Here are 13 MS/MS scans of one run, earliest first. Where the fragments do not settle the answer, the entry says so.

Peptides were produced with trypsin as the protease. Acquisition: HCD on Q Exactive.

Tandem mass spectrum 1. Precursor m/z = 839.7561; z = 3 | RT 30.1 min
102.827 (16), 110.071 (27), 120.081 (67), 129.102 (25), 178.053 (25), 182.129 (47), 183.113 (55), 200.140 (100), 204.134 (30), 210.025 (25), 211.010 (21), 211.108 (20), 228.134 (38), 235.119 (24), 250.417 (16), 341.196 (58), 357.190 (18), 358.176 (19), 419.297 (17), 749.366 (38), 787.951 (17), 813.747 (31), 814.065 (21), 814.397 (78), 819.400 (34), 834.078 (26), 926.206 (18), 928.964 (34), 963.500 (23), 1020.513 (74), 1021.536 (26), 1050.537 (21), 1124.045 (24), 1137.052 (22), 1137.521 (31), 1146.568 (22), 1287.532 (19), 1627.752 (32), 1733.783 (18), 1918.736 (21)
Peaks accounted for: 200.140 [a2] | 814.397 [y15 2+] | 1020.513 [y10] | 120.081 [Imm-F] | 341.196 [y3] | 749.366 [y7] | 228.134 [b2] | 819.400 [b14-NH3 2+] | 928.964 [y17 2+] | 1627.752 [y15] | 204.134 [y2] | 110.071 [Imm-H] | 129.102 [y1-H2O] | 235.119 [PH internal] | 963.500 [y9] | 211.108 [b2-NH3] | 358.176 [b3-NH3] | 357.190 [b3-H2O]
Top hit: QVFERTKPHC(cam)NVGTIGHVDHGK at M+1 (90%)
Chemical formula: C108H170N36O32S | Cleavages seen: 8 of 21 | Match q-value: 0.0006

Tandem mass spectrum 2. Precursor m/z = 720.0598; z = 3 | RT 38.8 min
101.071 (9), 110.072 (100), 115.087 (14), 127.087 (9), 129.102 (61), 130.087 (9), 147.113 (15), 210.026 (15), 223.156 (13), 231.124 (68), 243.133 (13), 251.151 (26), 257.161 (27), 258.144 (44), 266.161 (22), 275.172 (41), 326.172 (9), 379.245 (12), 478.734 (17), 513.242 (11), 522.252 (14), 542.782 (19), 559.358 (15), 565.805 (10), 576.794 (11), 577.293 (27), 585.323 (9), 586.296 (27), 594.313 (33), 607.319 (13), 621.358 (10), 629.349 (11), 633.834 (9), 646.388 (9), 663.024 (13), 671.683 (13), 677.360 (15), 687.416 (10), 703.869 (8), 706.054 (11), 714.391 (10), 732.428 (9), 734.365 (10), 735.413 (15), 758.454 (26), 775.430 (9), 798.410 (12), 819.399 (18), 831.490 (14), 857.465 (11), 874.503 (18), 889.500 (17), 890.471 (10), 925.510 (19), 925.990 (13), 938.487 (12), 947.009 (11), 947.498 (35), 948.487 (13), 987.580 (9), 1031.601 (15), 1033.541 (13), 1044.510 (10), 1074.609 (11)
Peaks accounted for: 110.072 [Imm-H] | 129.102 [y1-H2O] | 258.144 [y2-NH3] | 275.172 [y2] | 947.498 [b8] | 257.161 [y2-H2O] | 577.293 [b10-H2O 2+] | 586.296 [b10 2+] | 251.151 [HL internal] | 266.161 [b2] | 542.782 [b9 2+] | 874.503 [y7] | 147.113 [y1] | 735.413 [b6] | 677.360 [y17 3+] | 243.133 [LE internal] | 223.156 [HL-CO internal] | 379.245 [b3] | 798.410 [b14-H2O 2+] | 938.487 [y16-NH3 2+] | 857.465 [y7-NH3] | 947.009 [y16 2+] | 1074.609 [y9] | 714.391 [precursor-NH3 3+] | 890.471 [y15 2+] | 987.580 [y8] | 775.430 [y6] | 633.834 [b11-H2O 2+] | 101.071 [Imm-Q] | 646.388 [y5] | 130.087 [y1-NH3] | 703.869 [y12-NH3 2+]
Top hit: KHLEINPDHSIVETLR(cit)QK (90%)
Chemical formula: C94H156N28O30 | Cleavages seen: 12 of 17 | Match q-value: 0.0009

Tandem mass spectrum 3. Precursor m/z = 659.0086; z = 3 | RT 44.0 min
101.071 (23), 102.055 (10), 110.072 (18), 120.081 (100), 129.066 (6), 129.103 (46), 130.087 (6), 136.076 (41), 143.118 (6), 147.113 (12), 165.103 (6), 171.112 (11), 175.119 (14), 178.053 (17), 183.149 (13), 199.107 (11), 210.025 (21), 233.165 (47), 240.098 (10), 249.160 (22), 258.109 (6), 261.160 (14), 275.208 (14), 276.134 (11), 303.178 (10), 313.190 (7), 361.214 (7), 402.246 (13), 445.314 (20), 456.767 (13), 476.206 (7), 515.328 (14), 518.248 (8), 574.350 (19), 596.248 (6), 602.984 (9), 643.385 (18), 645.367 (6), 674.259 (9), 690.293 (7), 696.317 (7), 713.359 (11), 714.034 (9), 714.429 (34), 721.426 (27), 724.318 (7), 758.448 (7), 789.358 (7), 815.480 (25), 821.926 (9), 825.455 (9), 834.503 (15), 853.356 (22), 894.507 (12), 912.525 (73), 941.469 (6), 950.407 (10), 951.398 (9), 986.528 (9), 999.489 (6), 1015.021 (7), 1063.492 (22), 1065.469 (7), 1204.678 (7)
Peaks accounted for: 912.525 [y8] | 136.076 [Imm-Y] | 714.429 [y6] | 815.480 [y7] | 101.071 [Imm-Q] | 853.356 [b6] | 249.160 [a2] | 1063.492 [b8] | 110.072 [Imm-H] | 643.385 [y5] | 175.119 [y1] | 515.328 [y4] | 456.767 [y8 2+] | 402.246 [y3] | 894.507 [y8-H2O] | 102.055 [Imm-E] | 950.407 [b7] | 303.178 [y2] | 789.358 [b6-CH4SO] | 696.317 [a5] | 724.318 [b5] | 999.489 [b8-CH4SO]
Top hit: YLM(ox)YHEPIPTAQLVQR (99%)
Chemical formula: C90H139N23O25S | Cleavages seen: 11 of 15 | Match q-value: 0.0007

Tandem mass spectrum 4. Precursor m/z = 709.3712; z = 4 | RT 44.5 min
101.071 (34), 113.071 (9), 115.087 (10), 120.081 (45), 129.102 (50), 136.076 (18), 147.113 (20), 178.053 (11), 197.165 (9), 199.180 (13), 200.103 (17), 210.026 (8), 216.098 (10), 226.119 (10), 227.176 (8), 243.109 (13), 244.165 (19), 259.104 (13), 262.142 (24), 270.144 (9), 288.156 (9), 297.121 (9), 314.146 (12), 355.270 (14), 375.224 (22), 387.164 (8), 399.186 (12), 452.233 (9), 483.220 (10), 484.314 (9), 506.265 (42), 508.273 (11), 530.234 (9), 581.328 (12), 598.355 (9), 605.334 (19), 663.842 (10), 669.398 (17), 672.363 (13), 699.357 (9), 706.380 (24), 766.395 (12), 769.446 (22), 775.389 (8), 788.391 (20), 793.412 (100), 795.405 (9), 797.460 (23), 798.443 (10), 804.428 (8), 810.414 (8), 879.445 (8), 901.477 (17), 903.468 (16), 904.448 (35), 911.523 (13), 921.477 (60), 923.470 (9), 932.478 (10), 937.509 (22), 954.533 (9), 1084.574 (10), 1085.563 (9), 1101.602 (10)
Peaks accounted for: 793.412 [y7] | 921.477 [y8] | 129.102 [y1-H2O] | 120.081 [Imm-F] | 506.265 [y4] | 904.448 [y8-NH3] | 101.071 [Imm-Q] | 706.380 [y6] | 262.142 [y2] | 797.460 [b7] | 937.509 [b8-NH3] | 375.224 [y3] | 147.113 [y1] | 605.334 [y5] | 200.103 [AQ internal] | 669.398 [b6] | 903.468 [y8-H2O] | 355.270 [b3] | 199.180 [IL-CO internal] | 672.363 [b11 2+] | 259.104 [SGN internal] | 243.109 [NQ internal] | 581.328 [b5-NH3] | 314.146 [NAQ internal] | 1084.574 [b9-NH3] | 216.098 [QS internal] | 663.842 [b11-NH3 2+] | 1101.602 [b9] | 699.357 [b12-NH3 2+] | 452.233 [y8-H2O 2+] | 598.355 [b5] | 288.156 [STV internal] | 270.144 [STV-H2O internal] | 484.314 [b4] | 954.533 [b8] | 227.176 [IL internal] | 810.414 [y15 2+] | 775.389 [y7-H2O] | 387.164 [QSGN internal]
Top hit: KILENAQR(cit)FNQAQSGNIQSTVMLDK (90%)
Chemical formula: C120H200N36O41S | Cleavages seen: 17 of 24 | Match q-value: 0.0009

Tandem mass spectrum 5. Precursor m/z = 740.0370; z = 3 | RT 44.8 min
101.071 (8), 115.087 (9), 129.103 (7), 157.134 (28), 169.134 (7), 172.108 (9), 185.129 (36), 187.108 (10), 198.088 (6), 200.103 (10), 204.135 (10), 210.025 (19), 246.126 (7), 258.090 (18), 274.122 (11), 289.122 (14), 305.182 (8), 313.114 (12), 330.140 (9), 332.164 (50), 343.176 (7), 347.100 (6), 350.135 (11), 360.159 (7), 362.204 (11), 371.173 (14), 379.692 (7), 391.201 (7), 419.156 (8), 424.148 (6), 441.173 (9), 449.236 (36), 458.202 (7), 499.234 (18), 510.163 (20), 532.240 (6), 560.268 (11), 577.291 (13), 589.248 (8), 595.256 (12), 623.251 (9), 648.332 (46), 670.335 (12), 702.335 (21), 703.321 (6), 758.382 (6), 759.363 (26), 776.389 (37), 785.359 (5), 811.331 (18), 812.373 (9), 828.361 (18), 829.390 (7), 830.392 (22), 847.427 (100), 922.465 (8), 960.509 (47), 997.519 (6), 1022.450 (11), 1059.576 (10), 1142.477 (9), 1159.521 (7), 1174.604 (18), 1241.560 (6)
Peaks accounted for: 847.427 [y9] | 332.164 [b3] | 960.509 [y10] | 648.332 [y7] | 776.389 [y8] | 185.129 [b2] | 449.236 [y5] | 157.134 [a2] | 759.363 [y8-NH3] | 830.392 [y9-NH3] | 702.335 [b6] | 258.090 [PC(cam) internal] | 1174.604 [y12] | 371.173 [PC(cam)I internal] | 577.291 [y6] | 274.122 [C(cam)I internal] | 560.268 [y6-NH3] | 362.204 [y4] | 187.108 [y2-NH3] | 200.103 [AQ internal] | 204.135 [y2] | 1059.576 [y11] | 172.108 [AQ-CO internal] | 589.248 [b5] | 305.182 [y3] | 101.071 [Imm-Q] | 1159.521 [b10] | 458.202 [Q(deam)GRD internal] | 129.103 [y1-H2O] | 246.126 [C(cam)I-CO internal] | 379.692 [y8-H2O 2+] | 1241.560 [b11-NH3] | 758.382 [y8-H2O]
Top hit: AIM(ox)PC(cam)IQ(deam)GRDVIAQAQSGTGK (90%)
Chemical formula: C91H156N28O32S2 | Cleavages seen: 15 of 20

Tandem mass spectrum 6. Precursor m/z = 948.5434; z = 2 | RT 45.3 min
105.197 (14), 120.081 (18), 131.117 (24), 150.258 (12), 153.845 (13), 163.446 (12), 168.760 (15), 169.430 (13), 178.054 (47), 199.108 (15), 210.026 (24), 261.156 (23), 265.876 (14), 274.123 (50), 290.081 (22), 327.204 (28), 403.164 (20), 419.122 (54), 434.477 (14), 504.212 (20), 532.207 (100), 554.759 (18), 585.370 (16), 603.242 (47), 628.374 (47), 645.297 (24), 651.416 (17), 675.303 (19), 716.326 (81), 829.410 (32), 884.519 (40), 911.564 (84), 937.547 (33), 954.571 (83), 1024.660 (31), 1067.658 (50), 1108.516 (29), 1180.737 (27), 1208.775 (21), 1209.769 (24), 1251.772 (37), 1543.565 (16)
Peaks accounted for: 532.207 [b4] | 954.571 [y8] | 716.326 [b6] | 419.122 [C(cam)EE internal] | 1067.658 [y9] | 274.123 [b2] | 628.374 [y5] | 1251.772 [y11] | 937.547 [y8-NH3] | 829.410 [b7] | 327.204 [PTK internal] | 1180.737 [y10] | 645.297 [b5] | 290.081 [C(cam)E internal] | 403.164 [b3] | 504.212 [a4] | 199.108 [PT internal]
Top hit: IC(cam)EEIAIIPTKPLRN(deam)K (80%)

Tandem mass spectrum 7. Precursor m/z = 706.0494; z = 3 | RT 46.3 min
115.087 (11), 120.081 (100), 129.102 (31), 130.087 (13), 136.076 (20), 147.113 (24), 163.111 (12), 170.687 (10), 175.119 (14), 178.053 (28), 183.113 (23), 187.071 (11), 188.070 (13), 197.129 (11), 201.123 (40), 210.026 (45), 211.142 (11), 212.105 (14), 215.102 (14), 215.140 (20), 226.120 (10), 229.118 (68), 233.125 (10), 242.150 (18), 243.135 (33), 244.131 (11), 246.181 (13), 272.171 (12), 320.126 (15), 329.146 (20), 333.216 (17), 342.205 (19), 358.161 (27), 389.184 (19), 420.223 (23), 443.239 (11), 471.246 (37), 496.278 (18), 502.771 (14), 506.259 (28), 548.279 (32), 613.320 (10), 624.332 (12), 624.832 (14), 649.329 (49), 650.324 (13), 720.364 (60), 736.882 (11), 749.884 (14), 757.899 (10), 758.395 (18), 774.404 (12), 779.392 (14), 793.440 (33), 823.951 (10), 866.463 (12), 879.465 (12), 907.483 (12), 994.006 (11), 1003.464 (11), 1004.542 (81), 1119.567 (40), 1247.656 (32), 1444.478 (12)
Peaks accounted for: 1004.542 [y9] | 229.118 [b2] | 201.123 [a2] | 1119.567 [y10] | 471.246 [b4] | 793.440 [y7] | 1247.656 [y11] | 129.102 [y1-H2O] | 358.161 [DIE internal] | 147.113 [y1] | 136.076 [Imm-Y] | 342.205 [b3] | 496.278 [y4] | 758.395 [y13-NH3 2+ isotope] | 333.216 [y3] | 624.832 [y11 2+ isotope] | 502.771 [y9 2+] | 246.181 [y2] | 130.087 [y1-NH3] | 907.483 [y8] | 624.332 [y11 2+] | 757.899 [y13-NH3 2+]
Top hit: LDIEIQRKDPNSPLYSVK at M+1 (45%) / LDIEIQ(deam)RKDPNSPLYSVK (45%)

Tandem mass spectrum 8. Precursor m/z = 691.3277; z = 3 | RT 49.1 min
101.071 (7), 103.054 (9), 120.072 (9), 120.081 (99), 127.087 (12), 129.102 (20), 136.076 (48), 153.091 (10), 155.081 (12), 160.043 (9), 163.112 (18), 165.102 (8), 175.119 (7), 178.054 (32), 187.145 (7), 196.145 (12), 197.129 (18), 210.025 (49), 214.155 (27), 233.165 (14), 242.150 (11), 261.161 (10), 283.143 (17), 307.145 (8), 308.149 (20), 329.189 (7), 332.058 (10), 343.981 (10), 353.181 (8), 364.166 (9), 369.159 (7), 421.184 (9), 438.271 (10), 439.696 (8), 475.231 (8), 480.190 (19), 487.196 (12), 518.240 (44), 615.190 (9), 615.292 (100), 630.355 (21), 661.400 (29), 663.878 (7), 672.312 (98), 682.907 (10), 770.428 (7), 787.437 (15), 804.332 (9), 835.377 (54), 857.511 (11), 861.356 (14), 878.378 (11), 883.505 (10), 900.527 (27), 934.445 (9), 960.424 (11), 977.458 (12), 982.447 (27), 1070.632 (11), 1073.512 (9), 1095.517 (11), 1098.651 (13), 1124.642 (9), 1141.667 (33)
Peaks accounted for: 615.292 [y6] | 120.081 [Imm-F] | 672.312 [y7] | 835.377 [y8] | 136.076 [Imm-Y] | 518.240 [y5] | 982.447 [y9] | 129.102 [y1-H2O] | 308.149 [y6 2+] | 480.190 [b4] | 861.356 [b8-NH3] | 233.165 [LF-CO internal] | 127.087 [GP-CO internal] | 155.081 [GP internal] | 977.458 [b9] | 1095.517 [y10] | 960.424 [b9-NH3] | 878.378 [b8] | 261.161 [LF internal] | 1073.512 [b10-NH3] | 934.445 [y17 2+] | 364.166 [y3] | 804.332 [b7-NH3] | 421.184 [y4] | 439.696 [b8 2+] | 101.071 [Imm-Q]
Top hit: FGM(ox)QPSR(cit)GVLFYGPPGC(cam)GK (90%)
Chemical formula: C93H138N24O26S2 | Cleavages seen: 11 of 18 | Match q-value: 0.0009

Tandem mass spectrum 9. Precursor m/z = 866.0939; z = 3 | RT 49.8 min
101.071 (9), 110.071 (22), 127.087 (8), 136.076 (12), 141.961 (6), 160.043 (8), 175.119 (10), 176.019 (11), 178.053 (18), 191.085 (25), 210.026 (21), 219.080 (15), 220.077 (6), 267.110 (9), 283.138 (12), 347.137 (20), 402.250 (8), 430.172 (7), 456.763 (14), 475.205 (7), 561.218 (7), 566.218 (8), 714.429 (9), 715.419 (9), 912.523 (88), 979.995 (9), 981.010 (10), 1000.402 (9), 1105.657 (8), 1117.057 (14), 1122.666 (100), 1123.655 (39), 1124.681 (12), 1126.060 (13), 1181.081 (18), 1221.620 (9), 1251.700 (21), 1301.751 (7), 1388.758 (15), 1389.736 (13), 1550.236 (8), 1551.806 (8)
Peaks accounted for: 1122.666 [y10] | 912.523 [y8] | 191.085 [a2] | 110.071 [Imm-H] | 1251.700 [y11] | 347.137 [b3] | 1181.081 [y19-NH3 2+] | 1388.758 [y12] | 219.080 [b2] | 1117.057 [y18-NH3 2+] | 456.763 [y8 2+] | 136.076 [Imm-Y] | 283.138 [b3-CH4SO] | 175.119 [y1] | 101.071 [Imm-Q] | 714.429 [y6] | 979.995 [y16 2+] | 267.110 [HE internal] | 1551.806 [y13] | 402.250 [y3] | 1105.657 [y10-NH3] | 430.172 [YHE internal] | 475.205 [b4]
Top hit: M(ox)AQQYYLMYHEPIPTAQLVQR (99%)
Chemical formula: C117H178N30O33S2 | Cleavages seen: 12 of 20 | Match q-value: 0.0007

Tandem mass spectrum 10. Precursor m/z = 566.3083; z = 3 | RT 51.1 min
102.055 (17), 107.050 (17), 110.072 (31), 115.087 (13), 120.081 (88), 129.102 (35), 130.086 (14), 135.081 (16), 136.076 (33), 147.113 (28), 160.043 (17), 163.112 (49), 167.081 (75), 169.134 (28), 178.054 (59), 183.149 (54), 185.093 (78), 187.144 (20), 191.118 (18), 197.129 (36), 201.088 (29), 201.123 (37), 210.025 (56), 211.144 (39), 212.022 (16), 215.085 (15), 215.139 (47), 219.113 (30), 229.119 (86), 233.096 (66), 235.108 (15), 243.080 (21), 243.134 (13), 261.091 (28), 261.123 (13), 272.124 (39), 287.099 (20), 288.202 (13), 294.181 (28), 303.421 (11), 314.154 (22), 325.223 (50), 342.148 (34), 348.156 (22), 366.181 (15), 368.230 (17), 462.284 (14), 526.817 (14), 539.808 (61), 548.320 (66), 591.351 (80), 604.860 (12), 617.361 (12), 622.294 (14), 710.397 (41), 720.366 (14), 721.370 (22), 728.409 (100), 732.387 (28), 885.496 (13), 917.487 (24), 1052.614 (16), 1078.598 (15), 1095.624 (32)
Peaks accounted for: 728.409 [y6] | 120.081 [Imm-F] | 591.351 [y5] | 548.320 [y9 2+] | 233.096 [a2] | 539.808 [y9-NH3 2+] | 710.397 [y6-H2O] | 129.102 [y1-H2O] | 342.148 [b3-H2O] | 1095.624 [y9] | 110.072 [Imm-H] | 261.091 [b2] | 294.181 [y2] | 147.113 [y1] | 243.080 [b2-H2O] | 102.055 [a1] | 368.230 [PLR(cit) internal] | 1078.598 [y9-NH3] | 130.086 [y1-NH3] | 885.496 [y7] | 604.860 [y10 2+]
Top hit: EMVELPLR(cit)HPSLFK (90%)
Chemical formula: C78H125N19O21S | Cleavages seen: 8 of 13 | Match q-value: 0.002

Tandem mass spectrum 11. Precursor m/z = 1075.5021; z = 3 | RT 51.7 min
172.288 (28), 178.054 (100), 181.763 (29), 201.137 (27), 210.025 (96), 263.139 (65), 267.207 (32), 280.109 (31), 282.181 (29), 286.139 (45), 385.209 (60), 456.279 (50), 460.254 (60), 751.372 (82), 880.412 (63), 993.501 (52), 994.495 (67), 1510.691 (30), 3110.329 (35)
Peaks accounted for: 751.372 [y6] | 880.412 [y7] | 385.209 [VDGL internal] | 460.254 [y4] | 993.501 [y8] | 286.139 [DGL internal] | 1510.691 [y13] | 282.181 [PLA internal]
Top hit: VVDGLPLAATM(ox)QEDEQSGC(cam)NVLEYQNQAK at M+1 (60%)

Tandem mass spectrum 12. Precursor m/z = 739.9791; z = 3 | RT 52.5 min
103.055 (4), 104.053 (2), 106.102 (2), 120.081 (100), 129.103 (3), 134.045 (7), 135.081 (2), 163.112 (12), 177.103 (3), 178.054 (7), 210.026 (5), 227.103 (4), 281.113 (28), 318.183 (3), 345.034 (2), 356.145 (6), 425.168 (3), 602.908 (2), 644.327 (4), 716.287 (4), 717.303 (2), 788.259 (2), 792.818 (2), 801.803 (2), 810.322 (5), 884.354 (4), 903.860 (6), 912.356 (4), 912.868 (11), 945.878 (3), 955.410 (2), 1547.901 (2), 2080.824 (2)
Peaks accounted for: 120.081 [Imm-F] | 281.113 [y2] | 134.045 [y1] | 356.145 [EEP internal] | 903.860 [b16-NH3 2+] | 810.322 [b14 2+] | 227.103 [EP internal] | 644.327 [b5] | 912.356 [b16 2+] | 716.287 [b12 2+] | 129.103 [b2 2+] | 318.183 [FGL internal] | 801.803 [b14-NH3 2+] | 104.053 [Imm-M]
Top hit: KKEEEPEESDDDMGFGLFD at M+1 (90%)
Chemical formula: C94H137N21O39S | Cleavages seen: 7 of 18 | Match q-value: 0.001

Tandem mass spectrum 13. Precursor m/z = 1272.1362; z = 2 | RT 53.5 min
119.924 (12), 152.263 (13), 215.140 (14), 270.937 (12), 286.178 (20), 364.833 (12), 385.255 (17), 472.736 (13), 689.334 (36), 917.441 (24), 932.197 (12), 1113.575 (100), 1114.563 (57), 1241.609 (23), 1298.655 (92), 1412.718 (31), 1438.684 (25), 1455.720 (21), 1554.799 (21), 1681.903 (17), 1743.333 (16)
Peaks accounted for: 1113.575 [y10] | 1298.655 [y12] | 689.334 [y6] | 917.441 [y8] | 1241.609 [y11] | 286.178 [b3] | 385.255 [y3] | 215.140 [b2]
Top hit: TIAMDGTEGLVRGQPVLDC(cam)GSPIR at M+1 (80%) / TIAMDGTEGLVRGQ(deam)PVLDC(cam)GSPIR (10%)